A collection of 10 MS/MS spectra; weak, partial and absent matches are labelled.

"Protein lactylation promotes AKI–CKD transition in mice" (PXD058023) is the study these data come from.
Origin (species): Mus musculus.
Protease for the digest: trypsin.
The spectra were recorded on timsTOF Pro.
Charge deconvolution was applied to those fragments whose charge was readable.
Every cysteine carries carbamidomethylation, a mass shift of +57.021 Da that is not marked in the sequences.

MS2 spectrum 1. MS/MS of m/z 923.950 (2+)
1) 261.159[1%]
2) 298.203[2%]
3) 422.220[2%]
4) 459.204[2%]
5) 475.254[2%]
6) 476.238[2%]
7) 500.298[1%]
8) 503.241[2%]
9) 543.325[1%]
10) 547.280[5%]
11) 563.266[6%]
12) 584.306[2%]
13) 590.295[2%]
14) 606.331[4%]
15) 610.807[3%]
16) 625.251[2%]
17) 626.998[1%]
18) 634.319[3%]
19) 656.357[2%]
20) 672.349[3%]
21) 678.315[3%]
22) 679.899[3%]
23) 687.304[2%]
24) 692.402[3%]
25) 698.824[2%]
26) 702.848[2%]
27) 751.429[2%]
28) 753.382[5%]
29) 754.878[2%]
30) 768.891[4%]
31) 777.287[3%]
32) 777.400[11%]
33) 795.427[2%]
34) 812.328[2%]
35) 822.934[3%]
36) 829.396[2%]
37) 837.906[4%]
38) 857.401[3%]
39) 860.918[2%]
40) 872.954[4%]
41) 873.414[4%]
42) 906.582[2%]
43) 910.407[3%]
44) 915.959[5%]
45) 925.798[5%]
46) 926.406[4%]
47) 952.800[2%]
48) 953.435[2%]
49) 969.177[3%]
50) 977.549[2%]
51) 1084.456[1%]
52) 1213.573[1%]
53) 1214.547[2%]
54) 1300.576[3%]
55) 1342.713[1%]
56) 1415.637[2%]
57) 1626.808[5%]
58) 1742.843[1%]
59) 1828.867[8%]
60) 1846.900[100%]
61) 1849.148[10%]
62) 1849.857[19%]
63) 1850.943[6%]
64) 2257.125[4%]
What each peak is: y4 476.24, y5 563.27, y6 777.40, y9 1213.57, y13++ 837.91, y14++ 873.41, b5 547.28, b6 634.32, y4-NH3 459.20, y11-H2O++ 698.82, y13-NH3++ 829.40
Best hit: TAFINSCYIK[hydroxyisobutyryl]SEEAK (confidence 40%)

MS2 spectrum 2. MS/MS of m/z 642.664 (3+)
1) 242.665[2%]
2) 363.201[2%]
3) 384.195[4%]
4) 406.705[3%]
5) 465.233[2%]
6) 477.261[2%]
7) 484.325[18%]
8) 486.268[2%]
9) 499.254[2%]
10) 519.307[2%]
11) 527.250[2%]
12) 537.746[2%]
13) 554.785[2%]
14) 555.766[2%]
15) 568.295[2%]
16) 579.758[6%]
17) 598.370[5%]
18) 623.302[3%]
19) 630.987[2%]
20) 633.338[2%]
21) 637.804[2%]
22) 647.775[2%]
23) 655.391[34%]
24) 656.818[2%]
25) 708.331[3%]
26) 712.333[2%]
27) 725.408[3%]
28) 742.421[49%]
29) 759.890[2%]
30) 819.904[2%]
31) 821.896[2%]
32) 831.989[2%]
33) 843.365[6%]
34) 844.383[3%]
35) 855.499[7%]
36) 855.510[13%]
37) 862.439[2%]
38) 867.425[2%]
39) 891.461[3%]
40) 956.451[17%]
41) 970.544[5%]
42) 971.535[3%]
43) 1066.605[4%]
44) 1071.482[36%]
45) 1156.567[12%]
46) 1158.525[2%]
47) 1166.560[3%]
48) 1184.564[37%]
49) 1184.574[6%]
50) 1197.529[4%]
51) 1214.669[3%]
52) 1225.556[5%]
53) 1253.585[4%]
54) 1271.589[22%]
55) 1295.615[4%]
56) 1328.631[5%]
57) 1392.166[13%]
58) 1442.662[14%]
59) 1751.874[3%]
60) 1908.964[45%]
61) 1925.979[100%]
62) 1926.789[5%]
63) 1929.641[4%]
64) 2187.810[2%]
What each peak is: y4 484.33, y4++ 242.67, y5 598.37, y6 655.39, y7 742.42, y8 855.51, y9 970.54, y11 1214.67, y15++ 891.46, b6 712.33, b7 843.37, b8 956.45, b9 1071.48, b10 1184.56, b11 1271.59, b12 1328.63, b13 1442.66, b15++ 819.90, b16 1751.87, y7-NH3 725.41, y7-NH3++ 363.20, y9-NH3++ 477.26, y10-NH3 1066.61, b10-H2O 1166.56, b11-H2O 1253.59, b16-H2O++ 867.43, a10 1156.57, prec 1925.98
Best hit: GSESHK[hydroxyisobutyryl]MIDLSGNPVLR (confidence 90%)
Modified residues: hydroxyisobutyrylation on K6; Monoisotopic mass: 1924.9677 Da; Source protein: CDP-diacylglycerol--inositol 3-phosphatidyltransferase (Cdipt, Q8VDP6); Order not fixed by the main ion series: G1-S2, E3-K6, P14-V15

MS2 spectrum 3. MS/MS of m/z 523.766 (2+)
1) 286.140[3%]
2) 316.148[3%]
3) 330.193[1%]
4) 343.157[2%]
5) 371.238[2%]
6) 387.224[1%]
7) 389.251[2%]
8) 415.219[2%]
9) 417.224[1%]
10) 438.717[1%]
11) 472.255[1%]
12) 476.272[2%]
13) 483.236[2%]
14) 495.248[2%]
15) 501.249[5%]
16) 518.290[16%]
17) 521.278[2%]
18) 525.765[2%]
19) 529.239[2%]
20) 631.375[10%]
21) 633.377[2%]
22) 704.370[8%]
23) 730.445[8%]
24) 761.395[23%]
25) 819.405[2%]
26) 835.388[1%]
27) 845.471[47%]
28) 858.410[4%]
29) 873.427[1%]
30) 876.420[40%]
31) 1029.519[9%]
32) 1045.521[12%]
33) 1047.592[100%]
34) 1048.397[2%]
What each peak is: y2 389.25, y3 518.29, y4 704.37, y5 761.40, y6 876.42, y6++ 438.72, y7++ 495.25, b3 286.14, b4 343.16, b5 529.24, y2-H2O 371.24, y6-H2O 858.41
Best hit: GLDGWEK[hydroxyisobutyryl]R (confidence 90%)
Modified residues: hydroxyisobutyrylation on K7; Monoisotopic mass: 1045.5193 Da; Source protein: Adenylosuccinate synthetase isozyme 2 (Adss2, P46664); Order not fixed by the main ion series: K7-R8

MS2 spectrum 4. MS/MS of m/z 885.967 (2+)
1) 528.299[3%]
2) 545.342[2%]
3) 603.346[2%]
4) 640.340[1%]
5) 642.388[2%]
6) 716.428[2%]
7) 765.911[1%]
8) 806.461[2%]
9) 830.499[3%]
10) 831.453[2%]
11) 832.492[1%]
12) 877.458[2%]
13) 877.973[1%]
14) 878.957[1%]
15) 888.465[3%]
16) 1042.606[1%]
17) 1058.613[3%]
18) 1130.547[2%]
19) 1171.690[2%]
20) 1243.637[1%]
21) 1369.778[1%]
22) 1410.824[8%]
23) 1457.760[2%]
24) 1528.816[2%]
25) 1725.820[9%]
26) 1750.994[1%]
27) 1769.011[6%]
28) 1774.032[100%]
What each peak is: y5 640.34, y9 1130.55, y10 1243.64, y11 1457.76, y12 1528.82, b4 528.30, prec-NH3++ 877.46
Best hit: EIAK[hydroxyisobutyryl]LDDFLELNHK (confidence 40%)

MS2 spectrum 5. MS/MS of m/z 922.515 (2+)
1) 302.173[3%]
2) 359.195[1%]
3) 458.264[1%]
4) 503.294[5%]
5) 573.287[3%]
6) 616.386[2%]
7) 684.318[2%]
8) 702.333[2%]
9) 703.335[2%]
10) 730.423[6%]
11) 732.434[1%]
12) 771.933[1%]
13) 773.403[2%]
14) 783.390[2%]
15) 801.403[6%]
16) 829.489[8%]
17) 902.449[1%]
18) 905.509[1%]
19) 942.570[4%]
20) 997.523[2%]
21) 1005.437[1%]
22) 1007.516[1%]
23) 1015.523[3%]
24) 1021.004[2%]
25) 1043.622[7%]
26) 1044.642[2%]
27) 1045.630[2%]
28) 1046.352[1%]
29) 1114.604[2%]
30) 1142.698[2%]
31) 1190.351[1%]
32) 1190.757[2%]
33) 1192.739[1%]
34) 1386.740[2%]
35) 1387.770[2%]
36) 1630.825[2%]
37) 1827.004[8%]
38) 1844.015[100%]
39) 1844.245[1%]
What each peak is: y4 503.29, y5 616.39, y6 730.42, y7 829.49, y8 942.57, y9 1043.62, y10 1142.70, y12 1386.74, y14++ 771.93, b2 302.17, b3 359.20, b4 458.26, b5 573.29, b6 702.33, b7 801.40, b8 902.45, b9 1015.52, b10 1114.60, b6-H2O 684.32, b7-H2O 783.39, b9-H2O 997.52, a7 773.40, prec 1844.02
Best hit: TK[Lactyl]GVDEVTIVNILTNR (confidence 90%)
Modified residues: lactylation on K2; Monoisotopic mass: 1843.0051 Da; Source protein: Annexin A2 (Anxa2, P07356); Order not fixed by the main ion series: T1-K2, L13-R16

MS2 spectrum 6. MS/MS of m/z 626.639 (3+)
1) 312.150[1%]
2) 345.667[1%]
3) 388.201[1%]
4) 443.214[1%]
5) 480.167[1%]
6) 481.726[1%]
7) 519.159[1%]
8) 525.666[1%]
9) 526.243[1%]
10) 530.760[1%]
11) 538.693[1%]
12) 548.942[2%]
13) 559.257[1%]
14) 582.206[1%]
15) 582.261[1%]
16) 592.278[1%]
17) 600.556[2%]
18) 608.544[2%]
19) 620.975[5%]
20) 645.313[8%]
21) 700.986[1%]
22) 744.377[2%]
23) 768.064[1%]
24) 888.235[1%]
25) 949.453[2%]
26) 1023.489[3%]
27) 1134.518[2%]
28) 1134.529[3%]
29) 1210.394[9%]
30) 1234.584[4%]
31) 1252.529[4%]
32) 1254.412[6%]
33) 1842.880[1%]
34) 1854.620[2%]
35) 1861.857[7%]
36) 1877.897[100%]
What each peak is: y3 443.21, y5 645.31, y6 744.38, b7 949.45, b9 1134.52, b9-NH3++ 559.26, prec 1877.90
Best hit: FSSHFK[hydroxyisobutyryl]EGQVTTMHR (confidence 35%)

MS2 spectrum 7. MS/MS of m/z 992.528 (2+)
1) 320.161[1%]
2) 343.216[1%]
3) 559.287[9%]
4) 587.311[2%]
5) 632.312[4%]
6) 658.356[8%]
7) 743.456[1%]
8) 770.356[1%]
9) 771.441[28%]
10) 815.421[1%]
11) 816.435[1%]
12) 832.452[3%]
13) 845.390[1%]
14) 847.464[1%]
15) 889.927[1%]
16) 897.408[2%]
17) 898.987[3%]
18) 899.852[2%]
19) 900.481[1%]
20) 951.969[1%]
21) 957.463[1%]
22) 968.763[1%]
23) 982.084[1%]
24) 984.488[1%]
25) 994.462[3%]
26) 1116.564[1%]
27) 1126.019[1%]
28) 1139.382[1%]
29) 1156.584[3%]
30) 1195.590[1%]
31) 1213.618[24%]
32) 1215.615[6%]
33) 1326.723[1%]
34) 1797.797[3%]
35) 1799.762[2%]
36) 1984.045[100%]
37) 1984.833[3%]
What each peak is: y9 1116.56, y10 1213.62, b5 559.29, b6 658.36, b7 771.44, prec 1984.05
Best hit: APQVYVLPPPAEEMTK[hydroxyisobutyryl]K (confidence 20%); else APQVYVLPPPAEEMTKK[hydroxyisobutyryl] (confidence 15%)
Localization is not certain.

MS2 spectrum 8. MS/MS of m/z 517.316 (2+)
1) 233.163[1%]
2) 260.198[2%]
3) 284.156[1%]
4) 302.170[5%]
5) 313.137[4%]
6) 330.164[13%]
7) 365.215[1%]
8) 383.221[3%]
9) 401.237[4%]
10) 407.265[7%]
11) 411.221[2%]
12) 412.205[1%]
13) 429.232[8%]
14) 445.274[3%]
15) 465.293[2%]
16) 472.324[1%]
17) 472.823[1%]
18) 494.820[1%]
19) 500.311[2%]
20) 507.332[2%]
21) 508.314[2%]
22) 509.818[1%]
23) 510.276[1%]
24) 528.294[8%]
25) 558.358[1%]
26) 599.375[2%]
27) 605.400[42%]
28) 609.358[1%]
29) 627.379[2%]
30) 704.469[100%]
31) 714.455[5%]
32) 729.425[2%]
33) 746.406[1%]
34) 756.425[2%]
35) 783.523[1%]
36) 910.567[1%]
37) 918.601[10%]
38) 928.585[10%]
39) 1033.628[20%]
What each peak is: y2 260.20, y3 407.27, y5 605.40, y6 704.47, y7 918.60, b2 330.16, b3 429.23, b4 528.29, b5 627.38, b2-NH3 313.14, b3-H2O 411.22, b3-NH3 412.21, b5-H2O 609.36, b6-H2O 756.43, a2 302.17, a3 401.24, a5 599.38, prec-H2O++ 508.31, prec 1033.63
Best hit: DK[hydroxyisobutyryl]VVVFLK (confidence 90%)
Modified residues: hydroxyisobutyrylation on K2; Monoisotopic mass: 1032.6219 Da; Source protein: Glutaredoxin-related protein 5, mitochondrial (Glrx5, Q80Y14); Order not fixed by the main ion series: L7-K8

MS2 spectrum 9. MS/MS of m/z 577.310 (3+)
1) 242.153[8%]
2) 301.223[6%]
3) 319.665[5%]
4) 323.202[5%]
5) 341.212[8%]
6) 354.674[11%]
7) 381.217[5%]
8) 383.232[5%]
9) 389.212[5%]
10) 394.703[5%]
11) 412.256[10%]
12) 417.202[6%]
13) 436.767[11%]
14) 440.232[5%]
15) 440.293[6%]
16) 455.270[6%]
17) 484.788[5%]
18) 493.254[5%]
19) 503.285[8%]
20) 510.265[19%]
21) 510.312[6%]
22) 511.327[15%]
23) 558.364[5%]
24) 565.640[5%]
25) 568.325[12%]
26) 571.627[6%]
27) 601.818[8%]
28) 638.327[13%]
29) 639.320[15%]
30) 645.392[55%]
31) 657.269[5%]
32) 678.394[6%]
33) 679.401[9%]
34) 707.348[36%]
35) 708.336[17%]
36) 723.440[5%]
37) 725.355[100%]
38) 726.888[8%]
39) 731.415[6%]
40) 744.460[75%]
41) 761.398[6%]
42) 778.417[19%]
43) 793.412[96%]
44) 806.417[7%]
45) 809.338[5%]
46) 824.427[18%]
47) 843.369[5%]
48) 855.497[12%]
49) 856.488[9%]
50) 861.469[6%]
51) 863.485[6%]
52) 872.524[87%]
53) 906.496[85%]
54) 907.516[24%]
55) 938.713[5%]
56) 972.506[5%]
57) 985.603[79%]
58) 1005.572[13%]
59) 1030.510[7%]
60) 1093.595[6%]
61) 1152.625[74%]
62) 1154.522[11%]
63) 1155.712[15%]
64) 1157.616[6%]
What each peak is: y5 678.39, y6 793.41, y7 906.50, y8 1005.57, y8++ 503.29, b5 510.27, b6 638.33, b6++ 319.67, b7 725.36, b8 824.43, b13++ 726.89, y10-H2O++ 601.82, b7-H2O 707.35, b7-NH3 708.34, b7-NH3++ 354.67, b8-H2O 806.42, prec-NH3+++ 571.63
Best hit: HLTSAQSVLDSK[hydroxyisobutyryl]VMK (confidence 60%); else HLTSAQSVLDSKVMK[hydroxyisobutyryl] (confidence 25%)
Localization is not certain.
Source protein: 3-beta-hydroxysteroid-Delta(8),Delta(7)-isomerase (Ebp, P70245)

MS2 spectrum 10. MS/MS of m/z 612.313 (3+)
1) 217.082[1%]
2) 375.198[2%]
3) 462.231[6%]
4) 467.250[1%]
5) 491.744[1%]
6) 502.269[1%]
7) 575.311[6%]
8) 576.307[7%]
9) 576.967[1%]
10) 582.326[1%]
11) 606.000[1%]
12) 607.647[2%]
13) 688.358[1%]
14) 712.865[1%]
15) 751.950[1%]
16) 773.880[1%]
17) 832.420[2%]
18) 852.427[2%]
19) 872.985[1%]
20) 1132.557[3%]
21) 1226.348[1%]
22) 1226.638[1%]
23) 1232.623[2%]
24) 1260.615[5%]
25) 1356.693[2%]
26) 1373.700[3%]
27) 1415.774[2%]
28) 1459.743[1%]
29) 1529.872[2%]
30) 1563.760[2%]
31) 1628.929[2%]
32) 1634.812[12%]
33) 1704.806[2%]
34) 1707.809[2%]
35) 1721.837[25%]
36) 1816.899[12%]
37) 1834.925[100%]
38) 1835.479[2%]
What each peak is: y3 375.20, y4 462.23, y5 575.31, y7 832.42, y12 1563.76, y13 1634.81, y14 1721.84, b9 1132.56, b10 1260.62, b11 1373.70, y12-NH3++ 773.88, y14-NH3 1704.81, y14-H2O++ 852.43, a10 1232.62, prec 1834.93
Best hit: ISAMKEEK[hydroxyisobutyryl]EQLSAER (confidence 65%); else ISAMK[hydroxyisobutyryl]EEKEQLSAER (confidence 20%)
Localization is not certain.
Source protein: Structural maintenance of chromosomes protein 3 (Smc3, Q9CW03)